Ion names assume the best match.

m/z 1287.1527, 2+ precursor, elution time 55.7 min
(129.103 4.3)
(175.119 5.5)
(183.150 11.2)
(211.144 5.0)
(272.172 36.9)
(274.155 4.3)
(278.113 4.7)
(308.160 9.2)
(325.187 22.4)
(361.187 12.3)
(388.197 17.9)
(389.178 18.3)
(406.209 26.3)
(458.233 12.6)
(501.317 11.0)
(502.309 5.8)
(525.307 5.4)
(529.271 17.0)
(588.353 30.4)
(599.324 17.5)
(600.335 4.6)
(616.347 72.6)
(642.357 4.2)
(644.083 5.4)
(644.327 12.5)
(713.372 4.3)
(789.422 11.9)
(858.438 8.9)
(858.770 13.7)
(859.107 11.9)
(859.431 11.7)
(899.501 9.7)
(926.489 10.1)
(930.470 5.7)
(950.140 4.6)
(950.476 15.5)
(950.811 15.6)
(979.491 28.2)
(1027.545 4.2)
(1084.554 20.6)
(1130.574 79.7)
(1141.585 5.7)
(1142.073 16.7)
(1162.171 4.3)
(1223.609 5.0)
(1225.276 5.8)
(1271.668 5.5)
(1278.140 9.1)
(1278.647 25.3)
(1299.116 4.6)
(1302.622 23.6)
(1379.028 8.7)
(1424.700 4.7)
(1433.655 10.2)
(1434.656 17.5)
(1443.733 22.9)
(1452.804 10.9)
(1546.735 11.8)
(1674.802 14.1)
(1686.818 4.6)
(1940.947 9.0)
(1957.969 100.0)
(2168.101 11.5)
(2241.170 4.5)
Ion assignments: 175.119: y1 +R; 272.172: y2 +P; 458.233: y4 +GE; 529.271: y5 +A; 642.357: y6 +L; 789.422: y7 +F; 926.489: y8 +H; 1130.574: y10 +GF; 1302.622: y12 +GN(+0.98); 1433.655: y13 +M; 1546.735: y14 +L; 1674.802: y15 +Q; 1957.969: y18 +PSV; 979.491: y18^2; 2168.101: y20 +PI; 1084.554: y20^2; 1141.585: y21^2 +N; 406.209: b3 +KYN; 616.347: b5 +PI; 899.501: b8 +PSV; 1027.545: b9 +Q; 1271.668: b11 +LM; 1443.733: b13 +GN(+0.98); 1940.947: y18-17; 274.155: b2-18; 388.197: b3-18; 389.178: b3-17; 599.324: b5-17; 713.372: b13-18^2; 588.353: a5; 1278.140: prec-18^2; 1278.647: prec-17^2; 183.150: internal PI-28; 211.144: internal PI; 278.113: internal YN; 325.187: internal NPI; 525.307: internal PSVQL; 1434.656: y13 M+1
Putative peptide: KYNPIPSVQLMGN(+0.98)GFHFLAGEPR
Est. probability: 99%
Mods: deamidation on N13 | Error: +0.5 ppm | Matched intensity: 77% | Bonds covered: 15 of 22 | Protein: Complement component C6 (C6, P13671) | Residues: 183-205 | Protein's organism: Homo sapiens | Neutral mass: 2572.291 Da

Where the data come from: Sampled organism(s): Homo sapiens. Protein cleavage by trypsin. The fragments were produced by HCD.